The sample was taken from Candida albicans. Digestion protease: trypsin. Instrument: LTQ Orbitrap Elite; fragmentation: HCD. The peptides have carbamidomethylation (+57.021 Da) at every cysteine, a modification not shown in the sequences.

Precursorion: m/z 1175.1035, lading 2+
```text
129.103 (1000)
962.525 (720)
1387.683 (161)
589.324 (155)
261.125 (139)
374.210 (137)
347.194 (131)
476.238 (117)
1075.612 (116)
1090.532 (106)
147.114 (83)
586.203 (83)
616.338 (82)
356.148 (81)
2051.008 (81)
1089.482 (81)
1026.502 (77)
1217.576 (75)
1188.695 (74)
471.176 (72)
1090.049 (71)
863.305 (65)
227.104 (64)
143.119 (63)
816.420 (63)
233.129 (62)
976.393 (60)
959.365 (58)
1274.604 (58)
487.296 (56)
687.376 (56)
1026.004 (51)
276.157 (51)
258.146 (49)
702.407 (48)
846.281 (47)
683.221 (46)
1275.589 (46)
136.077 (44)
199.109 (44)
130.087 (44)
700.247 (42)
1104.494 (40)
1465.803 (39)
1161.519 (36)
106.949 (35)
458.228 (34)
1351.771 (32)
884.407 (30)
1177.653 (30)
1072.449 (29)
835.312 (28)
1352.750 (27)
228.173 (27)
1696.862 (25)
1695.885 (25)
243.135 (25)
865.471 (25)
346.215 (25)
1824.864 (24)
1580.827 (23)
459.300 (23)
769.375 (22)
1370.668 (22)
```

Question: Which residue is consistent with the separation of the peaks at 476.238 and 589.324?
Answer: The gap is 113.086, which matches leucine or isoleucine (L/I), residue mass 113.084.

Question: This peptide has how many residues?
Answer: Number of residues: 20.

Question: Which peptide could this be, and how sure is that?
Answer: AVKPEEDDNYLIPYILEAEK, probability 99%

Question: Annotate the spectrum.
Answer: y1-H2O 129.10, y1-NH3 130.09, immonium Y 136.08, a2 143.12, y1 147.11, internal PE-CO 199.11, internal PE 227.10, internal VK 228.17, internal PY-CO 233.13, internal LE 243.14, y2-H2O 258.15, internal PY 261.13, y2 276.16, y3 347.19, internal PEE 356.15, internal IPY 374.21, y4-H2O 458.23, internal PEED 471.18, y4 476.24, internal YLIP 487.30, internal PEEDD 586.20, y5 589.32, internal PYILE 616.34, internal PYILEA 687.38, internal PEEDDN 700.25, y6 702.41, b7 769.38, y7 865.47, b8 884.41, y8 962.53, y17^2+ 1026.00, y17^2+ isotope 1026.50, y9 1075.61, y18^2+ 1090.05, b10 1161.52, y10 1188.70, b11 1274.60, y11 1351.77, b12-NH3 1370.67, b12 1387.68, y12 1465.80, y13 1580.83, y17 2051.01

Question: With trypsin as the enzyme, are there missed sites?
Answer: No site was missed.

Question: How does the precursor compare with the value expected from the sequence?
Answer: theoretical_mz=1175.0967; error=+5.8 ppm.